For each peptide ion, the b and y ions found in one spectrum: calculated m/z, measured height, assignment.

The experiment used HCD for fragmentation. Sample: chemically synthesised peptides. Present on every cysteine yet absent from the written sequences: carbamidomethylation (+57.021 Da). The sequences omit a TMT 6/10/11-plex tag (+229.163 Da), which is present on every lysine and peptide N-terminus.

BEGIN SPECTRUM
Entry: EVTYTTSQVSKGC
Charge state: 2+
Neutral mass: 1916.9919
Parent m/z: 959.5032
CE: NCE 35
#m/e,I(rel) %,annotation
359.213,100,b1+
458.281,53,b2+
559.329,47,b3+
593.328,22,y3+
680.360,69,y4+
722.392,37,b4+
779.428,35,y5+
823.440,43,b5+
841.972,47,b11++
870.483,24,b12++
907.487,18,y6+
994.519,29,y7+
1011.520,18,b7+
1095.567,29,y8+
1139.578,29,b8+
1196.614,41,y9+
1238.647,24,b9+
1359.678,22,y10+
END SPECTRUM

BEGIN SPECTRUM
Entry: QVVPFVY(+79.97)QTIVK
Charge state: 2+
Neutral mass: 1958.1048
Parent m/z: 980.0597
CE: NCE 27
#m/e,I(rel) %,annotation
358.229,12,b1+
376.276,25,y1+
457.297,30,b2+
475.344,13,y2+
556.366,100,b3+
588.428,3,y3+
689.476,2,y4+
702.380,5,y9++
751.915,2,y10++
800.487,3,b5+
817.534,2,y5+
899.555,6,b6+
1060.564,5,y6+
1159.633,2,y7+
1306.701,2,y8+
1371.691,2,b9+
1403.754,54,y9+
1484.775,3,b10+
1502.822,10,y10+
1583.844,6,b11+
1601.891,5,y11+
END SPECTRUM

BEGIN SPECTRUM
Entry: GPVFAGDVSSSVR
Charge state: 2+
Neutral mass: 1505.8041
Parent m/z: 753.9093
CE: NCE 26
#m/e,I(rel) %,annotation
175.119,25,y1+
274.187,2,y2+
287.192,33,b1+
483.313,18,b3+
535.283,3,y5+
630.381,22,b4+
634.352,100,y6+
701.418,12,b5+
806.400,15,y8+
873.467,95,b7+
877.437,18,y9+
972.535,11,b8+
1024.506,20,y10+
1059.567,7,b9+
1123.574,5,y11+
1146.599,6,b10+
1220.627,27,y12+
1233.631,12,b11+
1332.700,16,b12+
END SPECTRUM

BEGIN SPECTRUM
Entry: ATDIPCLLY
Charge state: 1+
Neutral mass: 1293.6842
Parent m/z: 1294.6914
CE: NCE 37
#m/e,I(rel) %,annotation
301.207,5,b1+
402.255,4,b2+
517.282,100,b3+
630.366,13,b4+
727.419,2,b5+
887.449,7,b6+
1000.534,2,b7+
END SPECTRUM

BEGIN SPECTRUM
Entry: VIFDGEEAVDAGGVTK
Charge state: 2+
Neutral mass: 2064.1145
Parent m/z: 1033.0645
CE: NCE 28
#m/e,I(rel) %,annotation
329.239,46,b1+
376.276,30,y1+
442.323,38,b2+
477.323,25,y2+
576.392,9,y3+
589.391,24,b3+
690.435,19,y5+
704.418,100,b4+
761.472,86,y6+
876.499,29,y7+
890.482,18,b6+
975.567,14,y8+
1019.525,24,b7+
1046.604,28,y9+
1090.562,15,b8+
1175.647,14,y10+
1189.630,20,b9+
1304.657,49,b10+
1361.711,73,y12+
1375.694,9,b11+
1476.738,9,y13+
1623.806,17,y14+
END SPECTRUM

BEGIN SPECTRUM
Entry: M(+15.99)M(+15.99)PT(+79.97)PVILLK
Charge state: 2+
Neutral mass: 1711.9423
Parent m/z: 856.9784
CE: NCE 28
#m/e,I(rel) %,annotation
376.276,29,y1+
377.206,12,b1+
489.360,13,y2+
524.241,25,b2+
602.444,15,y3+
715.528,10,y4+
802.308,7,b4+
911.649,100,y6+
998.429,2,b6+
1189.716,13,y8+
1224.597,2,b8+
1337.681,2,b9+
END SPECTRUM

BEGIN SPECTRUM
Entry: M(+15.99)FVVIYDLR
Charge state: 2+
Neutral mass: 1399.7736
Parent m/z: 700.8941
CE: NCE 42
#m/e,I(rel) %,annotation
175.119,26,y1+
288.203,100,y2+
377.206,3,b1+
403.230,2,y3+
524.274,3,b2+
623.342,3,b3+
679.377,1,y5+
722.411,2,b4+
778.446,2,y6+
877.514,2,y7+
1024.583,3,y8+
END SPECTRUM

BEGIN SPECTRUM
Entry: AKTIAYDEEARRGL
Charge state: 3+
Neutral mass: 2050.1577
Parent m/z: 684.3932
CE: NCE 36
#m/e,I(rel) %,annotation
286.685,21,y5++
301.207,7,b1+
329.736,4,b2++
345.224,14,y3+
351.206,20,y6++
380.260,18,b3++
415.728,100,y7++
436.802,33,b4++
472.321,25,b5++
473.241,5,y8++
501.326,5,y4+
553.852,7,b6++
572.363,9,y5+
611.366,38,b7++
675.887,18,b8++
740.408,20,b9++
775.927,7,b10++
830.448,24,y7+
853.978,7,b11++
872.597,5,b4+
875.986,8,y13++
943.634,5,b5+
1221.724,31,b7+
END SPECTRUM

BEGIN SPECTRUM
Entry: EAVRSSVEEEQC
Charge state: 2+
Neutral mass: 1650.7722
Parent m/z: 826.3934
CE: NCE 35
#m/e,I(rel) %,annotation
179.048,43,y1+
307.107,11,y2+
359.213,19,b1+
430.250,19,b2+
436.150,2,y3+
479.780,6,b7++
529.318,11,b3+
544.301,45,b8++
608.822,59,b9++
673.344,100,b10++
685.419,6,b4+
737.373,96,b11++
859.484,3,b6+
958.552,8,b7+
1087.594,16,b8+
1123.468,5,y9+
1216.637,20,b9+
1222.537,6,y10+
1293.574,21,y11+
1345.680,33,b10+
1473.738,8,b11+
END SPECTRUM

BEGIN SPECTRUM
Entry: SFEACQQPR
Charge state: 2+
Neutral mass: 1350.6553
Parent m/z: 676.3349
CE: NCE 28
#m/e,I(rel) %,annotation
175.119,21,y1+
272.172,67,y2+
317.202,71,b1+
400.230,19,y3+
464.271,29,b2+
528.289,10,y4+
593.313,100,b3+
664.350,43,b4+
688.320,19,y5+
759.357,66,y6+
824.381,24,b5+
888.399,16,y7+
952.440,24,b6+
1035.468,23,y8+
1080.498,44,b7+
1177.551,6,b8+
END SPECTRUM

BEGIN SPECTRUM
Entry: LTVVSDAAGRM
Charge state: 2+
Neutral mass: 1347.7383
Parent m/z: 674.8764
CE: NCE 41
#m/e,I(rel) %,annotation
150.058,5,y1+
306.159,4,y2+
343.254,57,b1+
363.181,5,y3+
434.218,5,y4+
444.302,40,b2+
505.255,100,y5+
543.370,45,b3+
600.351,8,b10++
620.282,6,y6+
642.439,23,b4+
707.314,10,y7+
729.471,7,b5+
806.383,10,y8+
844.498,39,b6+
905.451,6,y9+
915.535,10,b7+
986.572,4,b8+
1006.499,16,y10+
1043.593,4,b9+
END SPECTRUM